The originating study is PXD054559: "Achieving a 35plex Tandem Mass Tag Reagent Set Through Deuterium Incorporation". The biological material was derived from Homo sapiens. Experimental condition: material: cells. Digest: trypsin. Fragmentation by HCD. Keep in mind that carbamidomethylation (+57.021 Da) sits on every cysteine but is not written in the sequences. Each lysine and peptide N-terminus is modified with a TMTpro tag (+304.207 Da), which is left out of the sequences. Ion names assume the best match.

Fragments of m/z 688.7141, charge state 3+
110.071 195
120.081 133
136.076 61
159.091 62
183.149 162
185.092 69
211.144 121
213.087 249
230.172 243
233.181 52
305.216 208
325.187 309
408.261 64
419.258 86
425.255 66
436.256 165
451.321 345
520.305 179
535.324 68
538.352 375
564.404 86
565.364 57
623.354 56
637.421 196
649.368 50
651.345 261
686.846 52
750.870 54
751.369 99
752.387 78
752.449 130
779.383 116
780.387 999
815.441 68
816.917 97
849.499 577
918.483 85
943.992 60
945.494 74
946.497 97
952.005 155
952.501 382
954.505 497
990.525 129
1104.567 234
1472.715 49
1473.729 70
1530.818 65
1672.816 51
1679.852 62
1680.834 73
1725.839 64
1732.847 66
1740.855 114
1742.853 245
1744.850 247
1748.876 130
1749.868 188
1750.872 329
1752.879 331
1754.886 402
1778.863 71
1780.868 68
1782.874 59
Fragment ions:
* 305.216 = whole tag
* 408.261 = a(1)
* 436.256 = b(1)
* 451.321 = y(1)
* 535.324 = b(2)
* 564.404 = y(2)
* 649.368 = b(3)
* 946.497 = b(6)-NH3
* 1104.567 = b(8)-NH3
Suggested sequence: MVNSNLASVEELK and a sodium ion in place of a proton (+21.982 Da), position not fixed by the fragments 40%
Neutral mass: 2063.120 Da